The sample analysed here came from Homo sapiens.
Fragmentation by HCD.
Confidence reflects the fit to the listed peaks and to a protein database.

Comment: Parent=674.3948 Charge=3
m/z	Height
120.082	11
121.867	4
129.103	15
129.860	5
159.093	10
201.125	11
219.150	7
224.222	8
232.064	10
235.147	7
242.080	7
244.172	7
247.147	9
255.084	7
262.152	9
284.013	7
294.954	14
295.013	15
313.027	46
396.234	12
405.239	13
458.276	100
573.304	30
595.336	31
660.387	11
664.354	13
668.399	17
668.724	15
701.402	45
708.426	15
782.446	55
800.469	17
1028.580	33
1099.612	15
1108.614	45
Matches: {"RGGPNIITLADIVKDPVSR": 0.99}
Modified residues: none
Elemental formula: C88H153N27O27
Share of listed intensity explained: 65%
Backbone bonds with an ion: 11 of 18
Order not fixed by the main ion series: R1-I6, P16-V17, S18-R19
Peak labels:
458.276  y4
782.446  b15^2
1108.614  b11
701.402  y6
1028.580  y9
595.336  b6
573.304  y5
800.469  y7
1099.612  y10
668.724  precursor-NH3^3
708.426  b7
405.239  b8^2
396.234  b8-H2O^2
262.152  y2